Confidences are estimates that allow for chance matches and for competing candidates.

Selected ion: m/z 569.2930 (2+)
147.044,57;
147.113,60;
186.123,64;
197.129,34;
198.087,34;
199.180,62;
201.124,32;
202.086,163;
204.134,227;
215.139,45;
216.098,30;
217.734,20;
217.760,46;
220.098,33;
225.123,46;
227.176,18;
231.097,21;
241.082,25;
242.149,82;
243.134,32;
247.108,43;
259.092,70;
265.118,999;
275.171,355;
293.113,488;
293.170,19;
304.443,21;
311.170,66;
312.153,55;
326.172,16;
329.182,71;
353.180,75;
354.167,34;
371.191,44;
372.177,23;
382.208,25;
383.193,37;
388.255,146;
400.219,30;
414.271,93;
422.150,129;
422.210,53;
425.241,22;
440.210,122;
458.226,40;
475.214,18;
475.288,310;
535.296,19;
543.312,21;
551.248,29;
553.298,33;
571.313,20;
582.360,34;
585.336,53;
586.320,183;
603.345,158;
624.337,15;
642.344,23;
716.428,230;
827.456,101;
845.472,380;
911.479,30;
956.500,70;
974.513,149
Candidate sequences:
  YEELQSLAGK: 99%
Mods: none
Formula: C50H80N12O18
Precursor error: +0.1 ppm
Bonds covered: 9 of 9
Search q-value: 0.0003
Protein match: Keratin, type II cytoskeletal 8 (KRT8, P05787)
Position in protein: 286-295
Protein's organism: Homo sapiens
Peaks accounted for: y1 at 147.113 | y2-18 at 186.123 | int(QS-18) at 198.087 | int(SL) at 201.124 | y2 at 204.134 | int(EL-28) at 215.139 | int(QS) at 216.098 | int(EL-18) at 225.123 | int(EE-28) at 231.097 | int(EE-18) at 241.082 | int(LQ) at 242.149 | int(EL) at 243.134 | int(EE) at 259.092 | a2 at 265.118 | y3 at 275.171 | b2 at 293.113 | y6-18(2+) at 293.170 | int(LQS-18) at 311.170 | int(LQS) at 329.182 | int(ELQ-18) at 353.180 | int(EEL-18) at 354.167 | int(ELQ) at 371.191 | int(EEL) at 372.177 | y4 at 388.255 | int(QSLA) at 400.219 | b3 at 422.150 | int(ELQS) at 458.226 | y5 at 475.288 | y6-18 at 585.336 | y6-17 at 586.320 | y6 at 603.345 | y7 at 716.428 | y8-18 at 827.456 | y8 at 845.472 | y9-18 at 956.500 | y9 at 974.513

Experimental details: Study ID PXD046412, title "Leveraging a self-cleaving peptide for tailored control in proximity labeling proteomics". Species sampled: Homo sapiens. Experimental condition: material: cells; extract: streptavidin pull-down of biotinylated proteins. Protease: trypsin. Acquisition instrument: Q Exactive HF. Where isotope peaks gave a fragment's charge, it was converted to its singly charged m/z.